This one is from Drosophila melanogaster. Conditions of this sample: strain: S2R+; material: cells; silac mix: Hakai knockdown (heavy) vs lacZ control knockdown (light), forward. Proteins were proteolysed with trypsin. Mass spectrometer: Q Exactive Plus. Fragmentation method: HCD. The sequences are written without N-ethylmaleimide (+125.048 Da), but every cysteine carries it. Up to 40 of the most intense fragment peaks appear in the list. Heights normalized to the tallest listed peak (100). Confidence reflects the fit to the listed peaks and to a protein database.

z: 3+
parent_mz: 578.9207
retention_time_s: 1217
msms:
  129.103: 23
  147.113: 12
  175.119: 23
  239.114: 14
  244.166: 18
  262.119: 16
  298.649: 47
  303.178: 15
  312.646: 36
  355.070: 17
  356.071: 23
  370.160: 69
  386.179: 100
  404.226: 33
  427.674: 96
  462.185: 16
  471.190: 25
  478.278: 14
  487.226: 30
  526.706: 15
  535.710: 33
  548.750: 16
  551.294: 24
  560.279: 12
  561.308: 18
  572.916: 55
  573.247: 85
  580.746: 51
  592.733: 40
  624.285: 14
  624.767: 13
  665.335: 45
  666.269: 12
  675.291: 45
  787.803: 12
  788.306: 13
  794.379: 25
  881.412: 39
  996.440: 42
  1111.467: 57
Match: RGGDTHDDSENFTGAR - 99%
Precursor error: +2.8 ppm | Share of listed intensity explained: 79% | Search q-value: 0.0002 | Neutral mass: 1733.740 Da | Order not shown by the fragments: R1-D4, G14-A15
Assignments: 175.119: y1, 303.178: y3, 404.226: y4, 551.294: y5, 665.335: y6, 794.379: y7, 881.412: y8, 996.440: y9, 1111.467: y10, 624.767: y11++, 675.291: y12++, 386.179: b4, 487.226: b5, 624.285: b6, 312.646: b6++, 370.160: b7++, 427.674: b8++, 471.190: b9++, 535.710: b10++, 592.733: b11++, 666.269: b12++, 462.185: b9-H2O++, 526.706: b10-H2O++, 572.916: p-H2O+++, 573.247: p-NH3+++, 239.114: internal TH, 262.119: internal NF